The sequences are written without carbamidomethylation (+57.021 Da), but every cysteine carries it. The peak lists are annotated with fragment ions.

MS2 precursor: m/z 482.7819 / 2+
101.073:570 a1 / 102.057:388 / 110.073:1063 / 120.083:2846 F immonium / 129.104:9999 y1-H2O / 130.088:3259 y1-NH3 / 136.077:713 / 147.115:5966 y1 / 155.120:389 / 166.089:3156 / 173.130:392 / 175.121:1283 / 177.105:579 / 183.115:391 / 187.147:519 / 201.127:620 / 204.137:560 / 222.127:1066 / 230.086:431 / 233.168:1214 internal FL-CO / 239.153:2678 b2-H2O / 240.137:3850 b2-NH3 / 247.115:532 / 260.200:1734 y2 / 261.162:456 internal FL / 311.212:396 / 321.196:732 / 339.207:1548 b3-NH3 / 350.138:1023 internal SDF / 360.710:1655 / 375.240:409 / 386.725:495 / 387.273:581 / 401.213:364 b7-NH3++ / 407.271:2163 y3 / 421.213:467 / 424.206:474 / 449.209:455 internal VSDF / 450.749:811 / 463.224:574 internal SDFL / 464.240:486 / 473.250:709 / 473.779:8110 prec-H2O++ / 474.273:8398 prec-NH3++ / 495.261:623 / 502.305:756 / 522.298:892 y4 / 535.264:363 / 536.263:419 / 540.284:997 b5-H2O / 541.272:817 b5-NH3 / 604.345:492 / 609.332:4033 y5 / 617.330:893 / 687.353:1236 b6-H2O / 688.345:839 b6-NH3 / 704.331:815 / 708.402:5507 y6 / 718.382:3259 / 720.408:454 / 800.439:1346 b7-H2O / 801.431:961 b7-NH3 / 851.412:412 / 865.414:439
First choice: QKVSDFLK (very high, 99%)
Modifications: none
Theoretical neutral mass: 963.5389 Da
Intensity explained: 72%
Order taken from the database: Q1-K2

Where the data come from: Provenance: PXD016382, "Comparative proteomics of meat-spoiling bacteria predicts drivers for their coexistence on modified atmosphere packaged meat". Sample conditions: material: bacterial cells; medium: meat simulation medium; time: exponential growth phase. The digestion used trypsin. Measured on Q Exactive HF-X (HCD).